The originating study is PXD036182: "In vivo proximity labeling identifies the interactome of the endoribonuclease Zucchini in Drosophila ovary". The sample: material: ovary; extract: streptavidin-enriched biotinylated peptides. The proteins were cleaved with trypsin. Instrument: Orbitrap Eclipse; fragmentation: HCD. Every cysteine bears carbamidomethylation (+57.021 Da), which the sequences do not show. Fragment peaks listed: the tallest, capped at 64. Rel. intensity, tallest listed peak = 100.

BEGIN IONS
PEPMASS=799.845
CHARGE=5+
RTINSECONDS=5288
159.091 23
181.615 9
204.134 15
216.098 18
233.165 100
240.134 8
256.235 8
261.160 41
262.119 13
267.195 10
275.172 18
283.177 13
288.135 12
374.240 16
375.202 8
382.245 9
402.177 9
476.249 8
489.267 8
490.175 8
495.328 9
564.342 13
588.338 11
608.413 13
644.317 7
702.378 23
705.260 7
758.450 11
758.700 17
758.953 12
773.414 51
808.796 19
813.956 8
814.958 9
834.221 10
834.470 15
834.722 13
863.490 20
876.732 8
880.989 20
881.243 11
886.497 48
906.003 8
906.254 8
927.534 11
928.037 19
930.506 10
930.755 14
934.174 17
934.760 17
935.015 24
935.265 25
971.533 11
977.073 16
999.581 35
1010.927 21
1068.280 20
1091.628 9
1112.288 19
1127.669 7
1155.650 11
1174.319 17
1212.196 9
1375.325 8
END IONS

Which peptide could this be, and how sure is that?
IFNTWMGDPGKVLLLEEVVKVIQEEKLLANVDVAGK
ID confidence: 0.99

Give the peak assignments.
| m/z | ion |
|---|---|
| 159.091 | immonium W |
| 204.134 | y2 |
| 216.098 | int(NT) |
| 233.165 | a2 |
| 261.160 | b2 |
| 262.119 | int(FN) |
| 275.172 | y3 |
| 283.177 | int(PGK) |
| 288.135 | int(TW) |
| 374.240 | y4 |
| 375.202 | b3 |
| 382.245 | int(PGKV) |
| 402.177 | int(NTW) |
| 476.249 | b4 |
| 489.267 | y5 |
| 490.175 | int(WMGD) |
| 495.328 | int(PGKVL) |
| 564.342 | y11^2+ |
| 588.338 | y6 |
| 608.413 | int(PGKVLL) |
| 644.317 | b5-18 |
| 702.378 | y7 |
| 773.414 | y8 |
| 813.956 | y15^2+ |
| 863.490 | y16^2+ |
| 886.497 | y9 |
| 927.534 | y17^2+ |
| 928.037 | y17^2+ M+1 |
| 977.073 | y18^2+ |
| 999.581 | y10 |
| 1010.927 | y28^3+ |
| 1068.280 | y30^3+ |
| 1127.669 | y11 |
| 1155.650 | y21^2+ |
| 1212.196 | y22^2+ |

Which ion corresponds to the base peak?
The identity of the m/z 233.165 peak is a2: the first 2 residues (IF), charge 1+, minus CO.

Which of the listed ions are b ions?
b2, b3 and b4.

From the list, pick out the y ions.
y2, y3, y4, y5, y6, y7, y8, y9, y10, y11, y15, y16, y17, y18, y21, y22, y28 and y30.